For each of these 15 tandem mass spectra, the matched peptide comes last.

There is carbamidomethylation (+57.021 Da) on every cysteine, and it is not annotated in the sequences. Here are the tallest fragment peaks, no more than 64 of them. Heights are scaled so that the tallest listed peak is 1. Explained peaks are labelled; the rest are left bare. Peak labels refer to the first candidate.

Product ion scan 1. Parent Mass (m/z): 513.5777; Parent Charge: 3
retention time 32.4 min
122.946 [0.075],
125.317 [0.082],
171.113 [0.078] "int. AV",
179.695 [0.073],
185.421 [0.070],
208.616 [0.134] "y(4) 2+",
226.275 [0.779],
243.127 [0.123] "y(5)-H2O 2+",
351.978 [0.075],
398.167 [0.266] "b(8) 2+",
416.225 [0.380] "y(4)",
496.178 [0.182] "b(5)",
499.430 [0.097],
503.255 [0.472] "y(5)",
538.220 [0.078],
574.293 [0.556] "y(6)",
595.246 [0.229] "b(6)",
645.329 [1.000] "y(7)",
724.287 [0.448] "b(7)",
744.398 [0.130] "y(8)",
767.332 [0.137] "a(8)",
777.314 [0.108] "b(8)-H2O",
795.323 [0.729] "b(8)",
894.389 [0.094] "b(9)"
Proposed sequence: GHEDGVEAVAASPSGR (0.99)
Explained intensity: 79%
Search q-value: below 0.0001
Residues whose order the peaks leave open: G1-G5, P13-R16

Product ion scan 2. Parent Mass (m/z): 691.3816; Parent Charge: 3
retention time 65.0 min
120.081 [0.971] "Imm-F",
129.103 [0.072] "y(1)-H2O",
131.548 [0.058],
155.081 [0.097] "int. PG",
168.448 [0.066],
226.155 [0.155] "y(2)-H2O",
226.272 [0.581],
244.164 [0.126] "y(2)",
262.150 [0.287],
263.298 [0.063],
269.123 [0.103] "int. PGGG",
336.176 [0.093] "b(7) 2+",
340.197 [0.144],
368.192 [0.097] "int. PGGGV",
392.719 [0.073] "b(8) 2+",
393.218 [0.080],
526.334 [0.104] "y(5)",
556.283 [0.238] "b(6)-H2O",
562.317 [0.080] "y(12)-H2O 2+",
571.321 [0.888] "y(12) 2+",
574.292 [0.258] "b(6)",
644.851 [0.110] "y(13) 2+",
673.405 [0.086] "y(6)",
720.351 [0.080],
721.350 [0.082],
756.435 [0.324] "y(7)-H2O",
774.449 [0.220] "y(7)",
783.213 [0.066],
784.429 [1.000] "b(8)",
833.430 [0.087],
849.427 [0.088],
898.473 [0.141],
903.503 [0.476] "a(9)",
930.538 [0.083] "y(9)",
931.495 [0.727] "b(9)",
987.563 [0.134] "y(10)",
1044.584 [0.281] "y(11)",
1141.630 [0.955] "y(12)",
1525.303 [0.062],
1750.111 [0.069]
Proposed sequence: RGSSVSPLFPGGGVTFGPKPK (0.99)
Explained intensity: 80%
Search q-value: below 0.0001
Protein: Large ribosomal subunit protein uL4c (CHLRE_11g479500v5, Q84U22)
Residues whose order the peaks leave open: R1-S6, G13-V14, G17-K19, P20-K21

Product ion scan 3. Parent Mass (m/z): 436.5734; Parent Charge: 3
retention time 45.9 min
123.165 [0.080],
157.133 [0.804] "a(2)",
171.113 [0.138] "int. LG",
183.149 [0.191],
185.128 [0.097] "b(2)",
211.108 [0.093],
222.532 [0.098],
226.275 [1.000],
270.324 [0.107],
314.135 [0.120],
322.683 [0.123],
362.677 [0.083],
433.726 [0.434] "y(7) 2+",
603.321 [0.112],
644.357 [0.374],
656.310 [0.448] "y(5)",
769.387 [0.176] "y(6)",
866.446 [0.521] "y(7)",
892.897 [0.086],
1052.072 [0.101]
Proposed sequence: ALGSLPITQHDR (0.90)
Explained intensity: 51%
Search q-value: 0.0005
Protein: Uncharacterized protein (CHLRE_12g513500v5, A0A2K3D3K4)
Residues whose order the peaks leave open: A1-L2, G3-L5, T8-R12

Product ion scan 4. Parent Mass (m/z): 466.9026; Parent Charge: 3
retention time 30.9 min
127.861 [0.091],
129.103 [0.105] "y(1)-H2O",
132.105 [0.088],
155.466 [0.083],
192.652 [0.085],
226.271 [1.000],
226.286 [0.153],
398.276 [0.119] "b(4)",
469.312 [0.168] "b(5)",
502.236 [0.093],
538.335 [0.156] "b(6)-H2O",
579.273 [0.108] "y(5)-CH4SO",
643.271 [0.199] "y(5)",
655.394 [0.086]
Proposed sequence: KVVAASAEM(ox)DSFK (0.90)
Explained intensity: 34%
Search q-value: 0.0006
Residues whose order the peaks leave open: K1-A4, S6-E8, M9-K13

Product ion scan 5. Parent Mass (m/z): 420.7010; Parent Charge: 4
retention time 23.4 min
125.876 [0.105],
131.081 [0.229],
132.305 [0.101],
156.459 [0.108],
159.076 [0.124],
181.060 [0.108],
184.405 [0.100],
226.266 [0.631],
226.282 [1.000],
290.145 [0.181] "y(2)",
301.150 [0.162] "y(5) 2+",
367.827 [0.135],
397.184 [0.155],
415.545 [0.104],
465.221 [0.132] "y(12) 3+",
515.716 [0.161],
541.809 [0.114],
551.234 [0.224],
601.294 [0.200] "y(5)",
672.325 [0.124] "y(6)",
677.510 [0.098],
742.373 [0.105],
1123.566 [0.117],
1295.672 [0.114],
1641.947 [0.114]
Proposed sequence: SQAPM(ox)DKPHAPVDDR (0.90)
Explained intensity: 17%
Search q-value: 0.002
Protein: F-ATPase protein 6 (ATP6, Q8H762)
Residues whose order the peaks leave open: S1-A3, P4-H9, P11-D13, D14-R15

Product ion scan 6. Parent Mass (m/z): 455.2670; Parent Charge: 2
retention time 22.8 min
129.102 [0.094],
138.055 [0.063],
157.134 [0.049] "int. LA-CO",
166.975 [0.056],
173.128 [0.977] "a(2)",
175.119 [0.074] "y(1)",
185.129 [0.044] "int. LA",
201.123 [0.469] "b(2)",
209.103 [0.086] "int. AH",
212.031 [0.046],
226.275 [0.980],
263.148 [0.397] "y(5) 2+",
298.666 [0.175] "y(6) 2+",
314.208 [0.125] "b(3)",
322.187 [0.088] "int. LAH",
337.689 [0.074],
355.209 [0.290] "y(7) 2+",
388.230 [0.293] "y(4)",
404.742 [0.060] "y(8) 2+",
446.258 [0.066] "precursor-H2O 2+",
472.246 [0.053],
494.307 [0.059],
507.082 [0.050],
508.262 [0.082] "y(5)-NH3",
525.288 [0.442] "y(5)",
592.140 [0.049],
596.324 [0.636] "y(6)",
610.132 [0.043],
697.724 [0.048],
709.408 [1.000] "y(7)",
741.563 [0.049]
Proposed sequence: TVLAHAAAR (0.99)
Explained intensity: 76%
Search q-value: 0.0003
Protein: Uncharacterized protein (CHLRE_02g088050v5, A0A2K3E136)
Residues whose order the peaks leave open: none

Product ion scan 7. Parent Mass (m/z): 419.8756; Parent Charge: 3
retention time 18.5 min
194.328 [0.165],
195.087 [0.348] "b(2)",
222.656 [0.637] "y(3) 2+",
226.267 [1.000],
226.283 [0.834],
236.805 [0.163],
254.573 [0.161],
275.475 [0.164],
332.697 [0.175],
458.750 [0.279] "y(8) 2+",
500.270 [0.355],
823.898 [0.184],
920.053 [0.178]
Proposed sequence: GHM(ox)AANTDIRR (0.90)
Explained intensity: 27%
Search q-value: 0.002
Protein: Acetyl-coenzyme A synthetase (CHLRE_07g353450v5, A8JFR9)
Residues whose order the peaks leave open: G1-H2, A4-D8, I9-R11

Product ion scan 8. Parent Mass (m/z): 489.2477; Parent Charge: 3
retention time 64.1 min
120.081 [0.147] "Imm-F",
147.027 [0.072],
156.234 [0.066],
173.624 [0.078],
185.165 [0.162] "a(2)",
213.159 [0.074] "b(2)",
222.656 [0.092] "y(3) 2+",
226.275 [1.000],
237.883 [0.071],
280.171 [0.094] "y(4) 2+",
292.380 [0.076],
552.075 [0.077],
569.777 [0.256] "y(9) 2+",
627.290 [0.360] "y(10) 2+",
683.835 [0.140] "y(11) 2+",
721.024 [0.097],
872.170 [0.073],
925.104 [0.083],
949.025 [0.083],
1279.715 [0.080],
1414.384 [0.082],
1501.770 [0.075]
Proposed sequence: VLDSTFEDDLRR (0.90)
Explained intensity: 40%
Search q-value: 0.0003
Protein: DEAD box RNA helicase (CHLRE_16g683500v5, A0A2K3CUX2)
Residues whose order the peaks leave open: S4-D8, L10-R12

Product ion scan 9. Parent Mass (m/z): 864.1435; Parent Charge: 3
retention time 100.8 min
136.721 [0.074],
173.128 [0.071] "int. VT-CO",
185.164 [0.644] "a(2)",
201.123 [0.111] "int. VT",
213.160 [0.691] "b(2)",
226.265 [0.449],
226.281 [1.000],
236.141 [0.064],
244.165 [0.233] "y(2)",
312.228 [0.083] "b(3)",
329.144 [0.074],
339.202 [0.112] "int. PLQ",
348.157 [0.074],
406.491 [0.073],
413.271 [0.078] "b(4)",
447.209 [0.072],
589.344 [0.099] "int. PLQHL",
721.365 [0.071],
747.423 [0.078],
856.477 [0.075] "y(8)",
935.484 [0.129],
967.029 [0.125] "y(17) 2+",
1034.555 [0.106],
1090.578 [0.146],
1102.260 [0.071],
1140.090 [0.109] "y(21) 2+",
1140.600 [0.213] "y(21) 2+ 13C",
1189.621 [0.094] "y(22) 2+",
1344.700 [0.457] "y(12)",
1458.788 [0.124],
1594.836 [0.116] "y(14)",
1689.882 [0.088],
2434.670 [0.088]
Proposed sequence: LVVTSSAPLQHLPYDLGLELEAPK (0.90)
Explained intensity: 54%
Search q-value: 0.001
Residues whose order the peaks leave open: L1-V2, S5-A7, P8-Q10, H11-L12, P13-L16, G17-A22, P23-K24

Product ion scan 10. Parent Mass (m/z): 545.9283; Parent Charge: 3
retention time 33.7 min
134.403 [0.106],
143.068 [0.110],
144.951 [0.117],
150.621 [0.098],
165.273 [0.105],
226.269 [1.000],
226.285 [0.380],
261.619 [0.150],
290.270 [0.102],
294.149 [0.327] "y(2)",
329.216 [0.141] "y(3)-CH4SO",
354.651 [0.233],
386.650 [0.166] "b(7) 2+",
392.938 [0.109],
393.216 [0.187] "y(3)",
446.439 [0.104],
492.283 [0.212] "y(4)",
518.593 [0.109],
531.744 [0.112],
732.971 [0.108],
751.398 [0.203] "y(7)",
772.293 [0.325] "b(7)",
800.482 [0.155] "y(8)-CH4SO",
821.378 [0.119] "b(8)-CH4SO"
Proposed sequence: M(ox)ATEHGEITSAVVM(ox)K (0.90)
Explained intensity: 38%
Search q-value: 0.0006
Residues whose order the peaks leave open: M1-E7, T9-A11, M14-K15

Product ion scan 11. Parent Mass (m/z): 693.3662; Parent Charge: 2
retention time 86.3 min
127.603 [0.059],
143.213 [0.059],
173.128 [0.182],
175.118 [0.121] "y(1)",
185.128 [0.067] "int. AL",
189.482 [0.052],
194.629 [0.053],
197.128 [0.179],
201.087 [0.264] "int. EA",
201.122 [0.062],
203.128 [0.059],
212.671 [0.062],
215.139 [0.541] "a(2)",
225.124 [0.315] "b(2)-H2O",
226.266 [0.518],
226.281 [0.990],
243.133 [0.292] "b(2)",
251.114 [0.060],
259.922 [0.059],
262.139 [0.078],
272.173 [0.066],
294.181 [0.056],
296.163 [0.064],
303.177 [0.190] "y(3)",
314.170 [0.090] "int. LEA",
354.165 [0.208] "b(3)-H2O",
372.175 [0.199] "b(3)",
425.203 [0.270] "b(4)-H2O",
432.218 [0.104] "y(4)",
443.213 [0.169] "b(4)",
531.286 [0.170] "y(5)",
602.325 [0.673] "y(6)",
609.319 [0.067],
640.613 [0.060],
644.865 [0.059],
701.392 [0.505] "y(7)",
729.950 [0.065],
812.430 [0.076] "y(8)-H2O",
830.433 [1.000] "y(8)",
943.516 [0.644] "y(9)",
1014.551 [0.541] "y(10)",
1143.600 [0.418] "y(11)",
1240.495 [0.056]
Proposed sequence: ELEALEVAVEGAR (0.99)
Explained intensity: 70%
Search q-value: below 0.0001
Protein: Signal recognition particle subunit SRP68 (CHLRE_06g267100v5, A0A2K3DN40)
Residues whose order the peaks leave open: E1-L2, G11-A12

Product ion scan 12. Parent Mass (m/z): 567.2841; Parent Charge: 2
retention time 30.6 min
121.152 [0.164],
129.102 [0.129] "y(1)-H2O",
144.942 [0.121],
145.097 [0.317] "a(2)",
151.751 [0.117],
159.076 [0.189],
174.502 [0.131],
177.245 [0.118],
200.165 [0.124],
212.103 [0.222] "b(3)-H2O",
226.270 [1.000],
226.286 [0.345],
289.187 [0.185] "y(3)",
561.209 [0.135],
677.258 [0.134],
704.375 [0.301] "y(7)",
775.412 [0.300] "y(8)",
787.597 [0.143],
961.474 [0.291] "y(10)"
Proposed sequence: ATGEACAAIAAK (0.90)
Explained intensity: 39%
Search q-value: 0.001
Protein: Alanine--tRNA ligase (CHLRE_02g143200v5, A0A2K3E3Y9)
Residues whose order the peaks leave open: A1-T2, G3-E4, C6-I9, A10-K12

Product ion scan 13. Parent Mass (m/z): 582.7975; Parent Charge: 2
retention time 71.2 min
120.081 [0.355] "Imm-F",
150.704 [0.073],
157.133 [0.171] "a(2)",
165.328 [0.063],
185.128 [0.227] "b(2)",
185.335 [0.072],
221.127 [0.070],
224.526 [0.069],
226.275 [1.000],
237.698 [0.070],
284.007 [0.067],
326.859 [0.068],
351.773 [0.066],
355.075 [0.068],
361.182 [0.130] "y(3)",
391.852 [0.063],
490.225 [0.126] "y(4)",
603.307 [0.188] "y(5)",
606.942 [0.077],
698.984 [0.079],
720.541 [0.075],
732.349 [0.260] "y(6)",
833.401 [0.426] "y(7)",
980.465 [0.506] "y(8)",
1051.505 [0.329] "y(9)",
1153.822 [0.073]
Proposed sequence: IAFTELEEGR (0.99)
Explained intensity: 57%
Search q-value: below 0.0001
Protein: S1 motif domain-containing protein (CHLRE_07g348500v5, A0A2K3DL30)
Residues whose order the peaks leave open: E8-R10

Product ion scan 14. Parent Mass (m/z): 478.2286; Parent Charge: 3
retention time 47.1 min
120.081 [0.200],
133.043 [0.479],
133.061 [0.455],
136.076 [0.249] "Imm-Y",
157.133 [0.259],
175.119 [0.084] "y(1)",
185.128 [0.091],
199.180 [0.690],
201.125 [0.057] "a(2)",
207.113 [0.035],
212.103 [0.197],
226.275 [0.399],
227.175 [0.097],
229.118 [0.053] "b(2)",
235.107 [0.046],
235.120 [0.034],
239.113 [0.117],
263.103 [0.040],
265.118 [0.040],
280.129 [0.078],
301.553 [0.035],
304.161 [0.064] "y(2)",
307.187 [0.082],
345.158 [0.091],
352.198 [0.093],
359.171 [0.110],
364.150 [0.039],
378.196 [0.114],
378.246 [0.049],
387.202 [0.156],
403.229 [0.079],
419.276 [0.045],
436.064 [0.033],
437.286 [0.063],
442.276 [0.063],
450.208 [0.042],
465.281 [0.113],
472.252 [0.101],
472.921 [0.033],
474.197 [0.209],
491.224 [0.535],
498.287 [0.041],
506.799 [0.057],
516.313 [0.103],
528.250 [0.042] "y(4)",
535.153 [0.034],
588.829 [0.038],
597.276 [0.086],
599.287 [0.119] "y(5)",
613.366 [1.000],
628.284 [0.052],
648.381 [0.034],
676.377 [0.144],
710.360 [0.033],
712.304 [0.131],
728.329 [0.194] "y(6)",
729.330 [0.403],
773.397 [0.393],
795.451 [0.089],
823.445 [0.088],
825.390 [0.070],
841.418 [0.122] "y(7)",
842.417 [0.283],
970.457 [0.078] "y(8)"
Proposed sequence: LDAYEIEASHER (0.90)
Explained intensity: 11%
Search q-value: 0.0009
Protein: F-ATPase gamma subunit (CHLRE_15g635850v5, A0A2K3CWG2)
Residues whose order the peaks leave open: L1-D2, A3-Y4, S9-H10

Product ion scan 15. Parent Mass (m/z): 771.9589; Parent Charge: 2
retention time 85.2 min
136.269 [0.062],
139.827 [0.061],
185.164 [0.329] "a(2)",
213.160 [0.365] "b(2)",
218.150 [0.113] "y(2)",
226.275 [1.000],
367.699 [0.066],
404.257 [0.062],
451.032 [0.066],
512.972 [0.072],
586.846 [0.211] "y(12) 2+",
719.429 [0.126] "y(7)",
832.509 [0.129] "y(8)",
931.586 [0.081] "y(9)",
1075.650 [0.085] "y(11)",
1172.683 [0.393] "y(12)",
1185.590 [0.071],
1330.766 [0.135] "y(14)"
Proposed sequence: LVASPGSVLTSSLIAK (0.90)
Explained intensity: 57%
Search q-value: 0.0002
Protein: Uncharacterized protein (CHLRE_06g261800v5, A0A2K3DMS7)
Residues whose order the peaks leave open: L1-V2, A3-S4, G6-S7, T10-I14, A15-K16

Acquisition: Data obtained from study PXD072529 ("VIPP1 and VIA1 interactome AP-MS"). The study covers Synechocystis sp. PCC 6803 and Chlamydomonas reinhardtii. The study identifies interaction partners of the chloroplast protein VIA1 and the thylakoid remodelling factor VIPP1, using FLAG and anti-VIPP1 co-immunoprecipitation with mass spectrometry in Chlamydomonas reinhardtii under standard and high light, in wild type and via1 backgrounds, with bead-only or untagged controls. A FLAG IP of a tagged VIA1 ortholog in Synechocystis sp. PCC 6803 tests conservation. Digitonin lysis, anti-VIPP1 (Protein A Dynabeads) or anti-FLAG M2 immunoprecipitation, SDS-PAGE, in-gel reduction, alkylation and trypsin digestion; nano-LC C18 with Orbitrap Exploris 480 FAIMS DDA or Orbitrap Astral DIA. Sample details: extract: co-immunoprecipitation eluate, in-gel trypsin digest. Protease: trypsin. Tandem mass spectra were obtained by HCD.